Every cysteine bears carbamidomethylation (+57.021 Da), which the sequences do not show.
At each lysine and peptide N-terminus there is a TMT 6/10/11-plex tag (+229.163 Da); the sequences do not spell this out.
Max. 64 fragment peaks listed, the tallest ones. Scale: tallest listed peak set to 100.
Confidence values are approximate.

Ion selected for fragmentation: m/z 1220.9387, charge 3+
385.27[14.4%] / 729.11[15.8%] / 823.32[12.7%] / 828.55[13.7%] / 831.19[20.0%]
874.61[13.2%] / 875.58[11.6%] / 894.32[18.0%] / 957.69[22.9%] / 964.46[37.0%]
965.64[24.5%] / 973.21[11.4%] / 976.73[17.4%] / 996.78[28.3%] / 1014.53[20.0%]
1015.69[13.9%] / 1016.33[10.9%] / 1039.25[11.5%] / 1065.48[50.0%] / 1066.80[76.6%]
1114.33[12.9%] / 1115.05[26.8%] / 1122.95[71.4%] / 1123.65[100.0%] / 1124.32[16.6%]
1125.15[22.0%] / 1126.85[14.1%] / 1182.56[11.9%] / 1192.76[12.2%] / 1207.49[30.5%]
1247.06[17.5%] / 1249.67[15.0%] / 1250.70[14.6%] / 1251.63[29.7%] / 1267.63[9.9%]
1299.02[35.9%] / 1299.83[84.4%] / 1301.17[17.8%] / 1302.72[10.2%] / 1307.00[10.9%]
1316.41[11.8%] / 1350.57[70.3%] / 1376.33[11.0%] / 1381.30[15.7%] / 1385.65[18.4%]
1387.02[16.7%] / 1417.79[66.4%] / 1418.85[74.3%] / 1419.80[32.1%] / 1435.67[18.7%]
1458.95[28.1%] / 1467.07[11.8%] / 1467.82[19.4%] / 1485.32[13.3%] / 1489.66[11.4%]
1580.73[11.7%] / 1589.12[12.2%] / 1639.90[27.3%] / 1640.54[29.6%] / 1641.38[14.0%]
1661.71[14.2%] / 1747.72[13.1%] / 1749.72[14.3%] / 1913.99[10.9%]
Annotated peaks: 385.27 = y3 +PLR | 828.55 = y7 | 1014.53 = y9 +GE | 831.19 = y14²⁺ | 1747.72 = y15 +S | 874.61 = y15²⁺ | 1122.95 = y20²⁺ | 1299.02 = y24²⁺ | 964.46 = b8 | 1065.48 = b9 +T | 1249.67 = b11 +PS | 1417.79 = b13 +PA | 1913.99 = b18 | 1115.05 = b21²⁺ +SPM | 1467.07 = b27²⁺ | 1182.56 = y10-H2O | 957.69 = b18²⁺ or y8 | 965.64 = b8 13C | 1015.69 = y9 13C | 1250.70 = b11 13C
Best match: VGGFGFVATPSPAPGVNESPMMTWGEVENTPLR 0.90
Monoisotopic mass: 3659.7955 Da
Precursor error: -0.3 ppm
Explained intensity: 32%
Source protein: Splicing factor ESS-2 homolog (ESS2, Q96DF8)
Position in protein: 295-327
Measured neutral mass: 3659.794 Da

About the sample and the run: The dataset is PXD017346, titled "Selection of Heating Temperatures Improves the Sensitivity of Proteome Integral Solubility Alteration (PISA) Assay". The sample was prepared from Homo sapiens. Conditions of this sample: material: cell line lysate. Protein cleavage by trypsin. MS instrument: Orbitrap Fusion | fragmentation: CID. Low-resolution MS/MS; allow 0.5 m/z on fragment masses.